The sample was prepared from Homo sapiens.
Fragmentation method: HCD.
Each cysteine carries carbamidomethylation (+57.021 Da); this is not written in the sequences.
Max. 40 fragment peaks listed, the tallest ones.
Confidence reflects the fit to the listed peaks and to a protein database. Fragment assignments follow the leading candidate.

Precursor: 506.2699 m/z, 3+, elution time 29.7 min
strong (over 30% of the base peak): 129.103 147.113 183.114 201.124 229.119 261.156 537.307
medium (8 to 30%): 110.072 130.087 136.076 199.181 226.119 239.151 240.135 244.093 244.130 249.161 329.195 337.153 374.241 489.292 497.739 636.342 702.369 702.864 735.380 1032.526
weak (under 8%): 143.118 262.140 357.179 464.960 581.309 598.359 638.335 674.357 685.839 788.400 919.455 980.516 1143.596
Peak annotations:
- y1, 147.113
- y2, 261.156
- y3, 374.241
- y4, 537.307
- y5, 674.357
- y6, 788.400
- y7, 919.455
- y8, 1032.526
- b5, 598.359
- b8, 980.516
- y1-H2O, 129.103
- y1-NH3, 130.087
- y2-NH3, 244.130
- imm H, 110.072
- imm Y, 136.076
First choice: Q[+0.9840]AKRLMNHYINK
Match probability: 80%
Close rivals: QAKRLMNHYINK with an M+1 precursor, 10%
A deamidated peptide is hard to tell from a heavier isotope of the unmodified one.
Organism: Homo sapiens